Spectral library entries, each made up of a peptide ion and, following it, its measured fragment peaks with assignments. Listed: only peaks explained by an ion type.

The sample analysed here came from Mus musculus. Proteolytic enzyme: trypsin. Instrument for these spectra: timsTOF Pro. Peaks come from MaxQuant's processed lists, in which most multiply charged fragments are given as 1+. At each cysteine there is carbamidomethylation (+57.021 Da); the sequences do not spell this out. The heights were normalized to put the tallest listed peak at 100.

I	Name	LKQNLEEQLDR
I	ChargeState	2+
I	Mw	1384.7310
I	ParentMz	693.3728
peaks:
1385.737:100 prec
1272.657:44 y10
1144.559:43 y9
789.373:35 y6
1016.498:26 y8
902.459:21 y7
660.326:16 y5
642.314:12 y5-H2O
1127.521:10 y9-NH3
370.244:10 b3
1126.550:8 y9-H2O
484.281:7 b4
983.497:7 b8
597.367:7 b5
403.228:5 y3
243.108:5 internal QN
290.142:5 y2
531.289:4 y4
467.265:4 b4-NH3
726.400:3 b6
572.784:3 y9^2+
242.185:2 b2
771.363:2 y6-H2O
END
Probability correct: 99%

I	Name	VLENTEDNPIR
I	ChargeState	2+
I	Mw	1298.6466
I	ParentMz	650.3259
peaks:
958.454:100 y8
1087.495:96 y9
844.412:77 y7
499.295:69 y4
614.322:37 y5
743.362:33 y6
1069.486:24 y9-H2O
385.254:18 y3
456.246:14 b4
557.294:14 b5
1200.573:12 y10
213.156:11 b2
471.216:11 y8-NH3^2+
422.703:11 y7^2+
898.378:10 b8-NH3
END
Probability correct: 99%

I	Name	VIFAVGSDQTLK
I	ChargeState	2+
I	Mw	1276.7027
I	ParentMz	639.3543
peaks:
847.451:100 y8
748.382:96 y7
1065.552:73 y10
918.489:72 y9
431.261:26 b4
604.327:22 y5
691.361:11 y6
213.161:10 b2
361.238:9 y3
730.366:7 y7-H2O
END
Probability correct: 99%

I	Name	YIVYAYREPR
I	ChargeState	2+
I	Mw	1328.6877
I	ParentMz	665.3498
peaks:
1329.693:100 prec
1036.518:21 y8-NH3
1030.533:10 a8
937.455:10 y7-NH3
774.389:9 y6-NH3
1058.525:8 b8
929.490:8 b7
272.167:7 y2
954.473:7 y7
277.151:5 b2
912.461:4 b7-NH3
376.222:3 b3
249.159:3 a2
1149.595:2 y9-NH3
703.349:2 y5-NH3
401.210:1 y3
1053.546:1 y8
383.198:1 y3-H2O
755.388:1 b6-H2O
720.379:1 y5
END
Probability correct: 99%